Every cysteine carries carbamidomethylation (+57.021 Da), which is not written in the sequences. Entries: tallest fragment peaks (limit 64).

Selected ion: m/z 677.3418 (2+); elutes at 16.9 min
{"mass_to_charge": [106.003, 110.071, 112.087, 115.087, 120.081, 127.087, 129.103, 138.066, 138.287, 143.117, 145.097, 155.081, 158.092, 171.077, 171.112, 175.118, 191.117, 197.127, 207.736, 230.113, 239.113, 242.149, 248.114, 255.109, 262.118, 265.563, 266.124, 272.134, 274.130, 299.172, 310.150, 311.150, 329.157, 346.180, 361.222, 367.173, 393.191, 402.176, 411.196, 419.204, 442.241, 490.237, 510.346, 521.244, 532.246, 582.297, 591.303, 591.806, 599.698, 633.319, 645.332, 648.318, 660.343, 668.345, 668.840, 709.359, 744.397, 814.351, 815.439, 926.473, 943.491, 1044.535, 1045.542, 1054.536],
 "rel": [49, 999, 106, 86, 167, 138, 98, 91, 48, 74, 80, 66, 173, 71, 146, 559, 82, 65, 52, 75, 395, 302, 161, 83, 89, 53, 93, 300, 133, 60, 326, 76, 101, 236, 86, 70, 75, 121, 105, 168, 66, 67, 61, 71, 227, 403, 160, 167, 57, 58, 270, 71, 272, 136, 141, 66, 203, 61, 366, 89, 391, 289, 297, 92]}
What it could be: {"ATHTQAVLGENGR": 0.99}
Molecular formula: C55H92N20O20 | Precursor error: -7.8 ppm | Cleavages seen: 9 of 12 | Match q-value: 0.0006 | Observed mass: 1352.669 Da | Order not fixed by the main ion series: A1-T2, G9-E10, N11-G12
Peak identities: imm(H) at 110.071 | y1 at 175.118 | y11-H2O^2+ at 582.297 | internal TH at 239.113 | y9 at 943.491 | y8 at 815.439 | b3 at 310.150 | y10 M+1 at 1045.542 | y10 at 1044.535 | y6 at 645.332 | y3 at 346.180 | y5 at 532.246 | y7 at 744.397 | y1-NH3 at 158.092 | y11^2+ M+1 at 591.806 | y11^2+ at 591.303 | internal AV at 171.112 | precursor-NH3^2+ at 668.840 | precursor-H2O^2+ at 668.345 | imm(R-NH3) at 112.087 | b4 at 411.196 | y3-NH3 at 329.157 | y9-NH3 at 926.473 | a2 at 145.097 | internal TQ at 230.113 | b4-H2O at 393.191 | internal AV-CO at 143.117 | b5-H2O at 521.244 | internal HTQ at 367.173 | b7 at 709.359 | b2-H2O at 155.081 | internal QAV at 299.172 | y12-NH3^2+ at 633.319

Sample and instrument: For digestion, trypsin was used. MS/MS on Q Exactive, fragmentation by HCD.